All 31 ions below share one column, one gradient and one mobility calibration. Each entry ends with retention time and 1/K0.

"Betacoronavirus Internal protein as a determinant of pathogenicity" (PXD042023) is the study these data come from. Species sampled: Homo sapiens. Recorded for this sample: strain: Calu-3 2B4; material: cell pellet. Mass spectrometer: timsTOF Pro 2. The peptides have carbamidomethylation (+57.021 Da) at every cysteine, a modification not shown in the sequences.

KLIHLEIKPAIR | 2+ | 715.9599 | 25.5 min | 1.001
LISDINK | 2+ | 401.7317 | 16.9 min | 0.741
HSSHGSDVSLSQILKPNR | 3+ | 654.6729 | 24.0 min | 0.928
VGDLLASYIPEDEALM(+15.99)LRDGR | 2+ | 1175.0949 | 57.2 min | 1.271
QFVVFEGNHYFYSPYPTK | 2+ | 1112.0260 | 42.3 min | 1.246
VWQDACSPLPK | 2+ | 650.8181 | 29.0 min | 0.944
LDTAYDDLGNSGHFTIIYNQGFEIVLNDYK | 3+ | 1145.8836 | 51.7 min | 1.115
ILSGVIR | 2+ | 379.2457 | 24.7 min | 0.745
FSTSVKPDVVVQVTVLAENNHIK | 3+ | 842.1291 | 41.6 min | 1.113
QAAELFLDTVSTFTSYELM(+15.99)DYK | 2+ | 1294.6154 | 56.1 min | 1.337
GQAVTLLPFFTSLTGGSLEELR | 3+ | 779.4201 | 57.0 min | 1.026
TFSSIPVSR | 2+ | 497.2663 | 24.9 min | 0.830
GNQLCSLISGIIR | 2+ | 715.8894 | 48.8 min | 1.011
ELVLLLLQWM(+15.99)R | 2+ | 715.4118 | 54.2 min | 0.990
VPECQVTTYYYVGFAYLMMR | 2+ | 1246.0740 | 54.7 min | 1.310
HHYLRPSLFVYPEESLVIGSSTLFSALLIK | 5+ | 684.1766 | 55.5 min | 0.983
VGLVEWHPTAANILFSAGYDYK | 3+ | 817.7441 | 48.8 min | 0.942
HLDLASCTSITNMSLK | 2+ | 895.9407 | 37.3 min | 1.131
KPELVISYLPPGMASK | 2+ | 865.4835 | 40.1 min | 1.090
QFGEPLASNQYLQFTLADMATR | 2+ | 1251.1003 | 51.3 min | 1.334
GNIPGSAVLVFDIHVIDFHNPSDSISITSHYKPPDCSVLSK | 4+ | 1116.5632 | 49.1 min | 1.124
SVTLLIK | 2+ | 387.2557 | 30.1 min | 0.749
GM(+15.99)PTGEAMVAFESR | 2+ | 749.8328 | 34.6 min | 1.017
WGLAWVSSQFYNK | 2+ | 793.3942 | 47.8 min | 1.041
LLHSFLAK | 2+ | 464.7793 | 23.4 min | 0.837
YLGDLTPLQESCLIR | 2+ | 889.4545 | 45.3 min | 1.109
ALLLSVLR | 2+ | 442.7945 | 42.4 min | 0.819
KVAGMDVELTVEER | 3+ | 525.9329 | 31.9 min | 0.795
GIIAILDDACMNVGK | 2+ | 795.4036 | 47.1 min | 1.087
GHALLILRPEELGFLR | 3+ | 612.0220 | 44.2 min | 0.910
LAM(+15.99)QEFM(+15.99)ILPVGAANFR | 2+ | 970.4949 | 46.6 min | 1.157